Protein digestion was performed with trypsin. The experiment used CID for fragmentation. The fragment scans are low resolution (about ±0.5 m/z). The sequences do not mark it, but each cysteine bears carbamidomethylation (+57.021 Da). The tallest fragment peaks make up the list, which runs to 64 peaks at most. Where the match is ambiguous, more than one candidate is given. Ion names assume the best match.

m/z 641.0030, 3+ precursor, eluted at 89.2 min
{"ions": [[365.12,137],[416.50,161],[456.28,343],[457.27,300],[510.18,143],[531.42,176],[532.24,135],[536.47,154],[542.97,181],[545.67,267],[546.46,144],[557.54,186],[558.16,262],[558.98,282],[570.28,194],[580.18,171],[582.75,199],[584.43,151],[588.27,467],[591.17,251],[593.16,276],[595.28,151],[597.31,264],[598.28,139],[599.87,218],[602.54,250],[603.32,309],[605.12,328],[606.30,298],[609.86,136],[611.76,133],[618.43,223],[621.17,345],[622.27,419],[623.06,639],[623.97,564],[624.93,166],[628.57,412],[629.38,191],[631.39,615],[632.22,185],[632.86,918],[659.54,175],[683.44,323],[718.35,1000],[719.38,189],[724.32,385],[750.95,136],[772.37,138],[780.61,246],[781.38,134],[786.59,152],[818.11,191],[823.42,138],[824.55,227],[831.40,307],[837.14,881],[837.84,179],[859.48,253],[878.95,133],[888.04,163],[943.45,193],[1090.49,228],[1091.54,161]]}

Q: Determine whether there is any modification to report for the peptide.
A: No, none to report.

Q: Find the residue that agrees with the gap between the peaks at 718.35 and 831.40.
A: Measured gap 113.05 versus residue mass 113.08: a match to leucine or isoleucine (L/I).

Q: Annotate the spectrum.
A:
y5 603.32
y6 +D 718.35
y7 +I 831.40
y10++ +DEF 611.76
y13++ +THV 780.61
y14++ +L 837.14
b8 943.45
b9 +F 1090.49
b10++ +I 602.54
b12++ +DE 724.32
y6 isotope 719.38
b9 isotope 1091.54

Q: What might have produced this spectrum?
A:
#1 FTLTHVDEFIDELLTK [0.99]

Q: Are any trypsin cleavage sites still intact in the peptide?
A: No.

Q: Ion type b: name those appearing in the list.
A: b8, b9, b10 and b12.

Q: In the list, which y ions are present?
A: y5, y6, y7, y10, y13 and y14.

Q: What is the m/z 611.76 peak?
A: The peak at m/z 611.76 is the ion y10++, which here means the last 10 residues (DEFIDELLTK), charge 2+.